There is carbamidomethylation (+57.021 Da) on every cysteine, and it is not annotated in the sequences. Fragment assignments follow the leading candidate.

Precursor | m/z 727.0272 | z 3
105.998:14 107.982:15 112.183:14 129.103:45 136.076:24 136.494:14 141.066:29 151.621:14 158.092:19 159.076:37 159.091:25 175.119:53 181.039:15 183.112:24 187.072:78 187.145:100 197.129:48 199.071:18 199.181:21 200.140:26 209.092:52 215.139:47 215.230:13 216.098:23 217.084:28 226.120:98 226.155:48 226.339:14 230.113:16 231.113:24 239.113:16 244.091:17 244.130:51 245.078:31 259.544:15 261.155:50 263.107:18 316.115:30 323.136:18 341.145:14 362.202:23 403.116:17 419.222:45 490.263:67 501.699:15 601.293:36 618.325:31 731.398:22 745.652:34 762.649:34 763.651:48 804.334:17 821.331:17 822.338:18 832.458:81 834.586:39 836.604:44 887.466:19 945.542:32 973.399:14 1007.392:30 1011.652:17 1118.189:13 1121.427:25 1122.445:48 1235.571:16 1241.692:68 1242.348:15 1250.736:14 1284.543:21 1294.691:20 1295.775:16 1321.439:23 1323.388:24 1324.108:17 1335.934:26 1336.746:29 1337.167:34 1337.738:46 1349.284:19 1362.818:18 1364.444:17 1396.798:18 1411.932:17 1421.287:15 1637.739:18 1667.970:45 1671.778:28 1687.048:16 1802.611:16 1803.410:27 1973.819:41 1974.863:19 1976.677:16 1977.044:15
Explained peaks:
ion	m/z
y(1)-H2O+	129.103
a(2)+	159.076
b(2)+	187.072
int. AGT	230.113
y(2)-NH3+	244.130
y(2)+	261.155
b(3)+	316.115
y(3)+	362.202
y(4)+	419.222
y(5)+	490.263
y(6)-NH3+	601.293
y(6)+	618.325
y(7)+	731.398
b(7)+	821.331
y(8)+	832.458
y(9)+	945.542
b(9)+	1007.392
b(10)+	1121.427
b(15)-H2O+	1671.778
Best candidate: ADEFDKDGENIITLQAGTNK
Chance of being right: 99%
Other possibilities: none close
Modified residues: none
Molecular formula: C92H147N25O36
Calculated monoisotopic mass: 2178.0441 Da
Precursor error: +7.2 ppm
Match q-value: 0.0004
From protein: Transgelin (MGAL_10B011673, A0A8B6E9J1)
Position in protein: 244-263
Taxon: Mytilus galloprovincialis
Residues the ladder does not order: A1-D2, F4-D7, G8-E9, N19-K20

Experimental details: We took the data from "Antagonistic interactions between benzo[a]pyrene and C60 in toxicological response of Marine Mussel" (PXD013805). Species sampled: Mytilus galloprovincialis. Protease used: trypsin. Tandem mass spectra were obtained on LTQ Orbitrap Velos.